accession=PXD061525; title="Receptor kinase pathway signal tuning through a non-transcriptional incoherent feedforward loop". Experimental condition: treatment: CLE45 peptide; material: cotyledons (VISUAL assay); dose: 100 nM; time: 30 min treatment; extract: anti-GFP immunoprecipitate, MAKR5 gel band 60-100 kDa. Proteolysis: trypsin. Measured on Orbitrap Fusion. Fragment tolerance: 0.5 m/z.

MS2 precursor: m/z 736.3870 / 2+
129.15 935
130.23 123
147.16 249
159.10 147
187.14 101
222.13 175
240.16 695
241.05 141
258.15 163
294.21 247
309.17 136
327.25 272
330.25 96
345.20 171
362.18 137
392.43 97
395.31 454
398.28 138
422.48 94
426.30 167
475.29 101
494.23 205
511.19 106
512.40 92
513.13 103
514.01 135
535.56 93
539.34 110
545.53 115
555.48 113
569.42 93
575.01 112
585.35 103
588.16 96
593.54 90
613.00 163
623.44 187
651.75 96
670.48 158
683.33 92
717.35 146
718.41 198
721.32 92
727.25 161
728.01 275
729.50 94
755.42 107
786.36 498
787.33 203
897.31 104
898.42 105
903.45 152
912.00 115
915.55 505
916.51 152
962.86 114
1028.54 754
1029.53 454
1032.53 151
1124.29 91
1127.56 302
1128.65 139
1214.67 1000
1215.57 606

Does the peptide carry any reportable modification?
No, there is none to report.

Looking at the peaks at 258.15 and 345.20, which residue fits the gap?
Peak-to-peak difference 87.05; matches serine (S), residue mass 87.03.

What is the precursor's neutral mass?
The neutral mass is 1470.759 Da, from (m/z − 1.00728) × 2.

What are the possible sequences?
EKSVLEYEVTFK - 0.99

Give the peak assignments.
147.16 (y1) | 294.21 (y2) | 395.31 (y3) | 494.23 (y4) | 623.44 (y5) | 786.36 (y6) | 915.55 (y7) | 1028.54 (y8) | 1127.56 (y9) | 1214.67 (y10) | 258.15 (b2) | 345.20 (b3) | 129.15 (y1-H2O) | 898.42 (y7-NH3) | 240.16 (b2-H2O) | 327.25 (b3-H2O) | 426.30 (b4-H2O) | 539.34 (b5-H2O) | 787.33 (y6 isotope) | 916.51 (y7 isotope) | 1029.53 (y8 isotope) | 1128.65 (y9 isotope) | 1215.57 (y10 isotope)

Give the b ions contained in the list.
b2 and b3.

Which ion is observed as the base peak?
m/z: 1214.67 | Ion: y10 | Description: the last 10 residues (SVLEYEVTFK), charge 1+

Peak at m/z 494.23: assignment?
The ion at m/z 494.23 is y4, corresponding to the last 4 residues (VTFK), charge 1+.

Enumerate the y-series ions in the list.
y1, y2, y3, y4, y5, y6, y7, y8, y9 and y10.